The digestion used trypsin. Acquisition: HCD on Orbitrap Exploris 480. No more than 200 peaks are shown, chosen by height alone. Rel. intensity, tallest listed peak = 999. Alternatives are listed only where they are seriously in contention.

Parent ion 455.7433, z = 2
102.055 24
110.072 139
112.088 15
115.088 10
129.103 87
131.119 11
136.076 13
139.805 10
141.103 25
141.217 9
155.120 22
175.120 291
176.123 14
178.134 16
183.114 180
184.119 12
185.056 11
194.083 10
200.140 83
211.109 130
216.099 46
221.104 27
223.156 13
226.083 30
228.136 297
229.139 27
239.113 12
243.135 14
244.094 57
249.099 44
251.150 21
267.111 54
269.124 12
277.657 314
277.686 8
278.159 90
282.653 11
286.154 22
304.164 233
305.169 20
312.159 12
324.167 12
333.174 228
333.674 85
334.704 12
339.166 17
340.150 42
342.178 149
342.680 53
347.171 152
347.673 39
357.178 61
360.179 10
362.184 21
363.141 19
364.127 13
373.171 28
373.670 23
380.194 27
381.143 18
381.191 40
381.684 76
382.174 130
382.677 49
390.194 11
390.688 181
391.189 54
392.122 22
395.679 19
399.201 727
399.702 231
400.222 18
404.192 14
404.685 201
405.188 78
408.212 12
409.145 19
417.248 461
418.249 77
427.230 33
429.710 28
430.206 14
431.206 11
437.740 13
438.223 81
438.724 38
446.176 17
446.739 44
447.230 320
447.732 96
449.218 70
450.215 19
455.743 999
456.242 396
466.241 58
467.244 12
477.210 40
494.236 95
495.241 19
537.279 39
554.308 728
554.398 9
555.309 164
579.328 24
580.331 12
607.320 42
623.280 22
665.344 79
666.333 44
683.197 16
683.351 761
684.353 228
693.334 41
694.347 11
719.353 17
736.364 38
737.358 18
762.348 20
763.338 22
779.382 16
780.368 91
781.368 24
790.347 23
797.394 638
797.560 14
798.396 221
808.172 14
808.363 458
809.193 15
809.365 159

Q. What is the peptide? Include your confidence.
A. LNEHIER
Confidence: very strong

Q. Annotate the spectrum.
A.
ion	m/z
E immonium	102.055
H immonium	110.072
R-NH3 immonium	112.088
y1	175.120
y1 iso1	176.123
a2	200.140
b2-NH3	211.109
int. NE-CO	216.099
int. HI-CO	223.156
int. NE-H2O	226.083
b2	228.136
b2 iso1	229.139
int. EH-CO	239.113
int. IE	243.135
int. NE	244.094
int. EH-H2O	249.099
int. HI	251.150
int. EH	267.111
y4++	277.657
y4++ iso1	278.159
y2-H2O	286.154
y2	304.164
y2 iso1	305.169
y5-H2O++	333.174
y5-H2O++ iso1	333.674
b3-H2O	339.166
b3-NH3	340.150
y5++	342.178
y5++ iso1	342.680
b3	357.178
int. EHI-H2O	362.184
int. EHI	380.194
y6-H2O++	390.194
y6-NH3++	390.688
y6-NH3++ iso1	391.189
y6++	399.201
y6++ iso1	399.702
y3-NH3	400.222
y3	417.248
y3 iso1	418.249
precursor-H2O++	446.739
precursor-NH3++	447.230
precursor-NH3++ iso1	447.732
precursor++	455.743
precursor++ iso1	456.242
a4	466.241
a4 iso1	467.244
b4-NH3	477.210
b4	494.236
b4 iso1	495.241
y4-NH3	537.279
y4	554.308
y4 iso1	555.309
a5	579.328
a5 iso1	580.331
b5	607.320
y5-H2O	665.344
y5	683.351
y5 iso1	684.353
b6	736.364
y6-H2O	779.382
y6-NH3	780.368
y6-NH3 iso1	781.368
y6	797.394
y6 iso1	798.396